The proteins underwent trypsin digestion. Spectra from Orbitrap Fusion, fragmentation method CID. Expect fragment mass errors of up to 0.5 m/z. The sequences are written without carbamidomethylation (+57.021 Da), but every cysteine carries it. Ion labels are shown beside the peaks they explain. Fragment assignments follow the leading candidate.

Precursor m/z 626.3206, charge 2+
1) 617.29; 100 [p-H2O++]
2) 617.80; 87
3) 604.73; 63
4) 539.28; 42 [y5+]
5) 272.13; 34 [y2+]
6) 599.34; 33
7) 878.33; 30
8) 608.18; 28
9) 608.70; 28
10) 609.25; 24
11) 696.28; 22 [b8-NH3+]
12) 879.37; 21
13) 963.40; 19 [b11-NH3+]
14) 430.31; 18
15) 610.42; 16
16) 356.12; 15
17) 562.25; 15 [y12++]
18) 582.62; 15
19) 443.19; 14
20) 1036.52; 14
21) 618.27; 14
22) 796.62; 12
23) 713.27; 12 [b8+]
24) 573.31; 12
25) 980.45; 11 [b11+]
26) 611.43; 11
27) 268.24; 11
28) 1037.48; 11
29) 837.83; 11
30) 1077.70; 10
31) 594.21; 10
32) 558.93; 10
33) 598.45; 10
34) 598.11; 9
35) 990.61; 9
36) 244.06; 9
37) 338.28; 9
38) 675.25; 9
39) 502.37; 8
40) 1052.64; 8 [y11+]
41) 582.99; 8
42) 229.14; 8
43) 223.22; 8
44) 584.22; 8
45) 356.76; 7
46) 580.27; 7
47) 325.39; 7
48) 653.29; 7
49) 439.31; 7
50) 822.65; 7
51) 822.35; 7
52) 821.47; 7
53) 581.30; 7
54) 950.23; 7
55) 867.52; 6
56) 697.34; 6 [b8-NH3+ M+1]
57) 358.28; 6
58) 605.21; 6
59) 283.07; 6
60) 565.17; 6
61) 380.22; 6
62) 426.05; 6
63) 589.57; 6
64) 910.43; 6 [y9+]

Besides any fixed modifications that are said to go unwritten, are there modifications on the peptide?
Nope.

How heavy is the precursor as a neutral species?
Evaluating 2 × (m/z − 1.00728) gives 1250.627 Da.

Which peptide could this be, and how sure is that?
QAAANGEAPAVPR (0.99)

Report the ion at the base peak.
mz=617.29; ion=p-H2O++; description=the whole peptide after loss of water

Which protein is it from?
KIF-binding protein (AB1Y20_023336, A0AB34JDP7), residues 60 to 72.

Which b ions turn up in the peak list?
b8 and b11.